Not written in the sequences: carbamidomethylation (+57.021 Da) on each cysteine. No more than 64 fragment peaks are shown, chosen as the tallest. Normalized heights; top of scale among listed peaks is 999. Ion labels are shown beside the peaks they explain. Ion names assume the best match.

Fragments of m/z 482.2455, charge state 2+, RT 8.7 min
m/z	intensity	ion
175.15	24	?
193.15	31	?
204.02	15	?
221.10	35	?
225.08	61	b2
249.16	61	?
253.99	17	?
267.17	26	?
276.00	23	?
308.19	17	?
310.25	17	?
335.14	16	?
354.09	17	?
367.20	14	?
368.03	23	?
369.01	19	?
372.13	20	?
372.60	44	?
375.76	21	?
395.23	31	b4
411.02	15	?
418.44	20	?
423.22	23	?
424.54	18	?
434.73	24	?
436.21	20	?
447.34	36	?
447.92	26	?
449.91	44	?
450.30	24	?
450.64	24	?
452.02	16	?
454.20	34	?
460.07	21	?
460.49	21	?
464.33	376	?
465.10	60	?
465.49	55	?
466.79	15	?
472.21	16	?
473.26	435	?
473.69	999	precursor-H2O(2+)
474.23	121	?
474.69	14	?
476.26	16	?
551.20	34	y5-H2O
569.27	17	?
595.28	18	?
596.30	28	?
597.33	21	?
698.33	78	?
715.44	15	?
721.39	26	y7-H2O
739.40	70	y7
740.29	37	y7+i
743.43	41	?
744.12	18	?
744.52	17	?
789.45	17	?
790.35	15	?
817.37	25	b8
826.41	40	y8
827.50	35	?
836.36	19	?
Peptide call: HSGIYTASK (prob. 98%)
Modified residues: none | Theoretical neutral mass: 962.4821 Da | Precursor error: -5.9 ppm | Matched intensity: 37% | Order taken from the database: G3-I4, Y5-S8

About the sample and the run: The sample originates from Prymnesium parvum. The proteins had been digested by trypsin. Acquisition: CID on Orbitrap Fusion. MS2 resolution: low (0.5 m/z tolerance).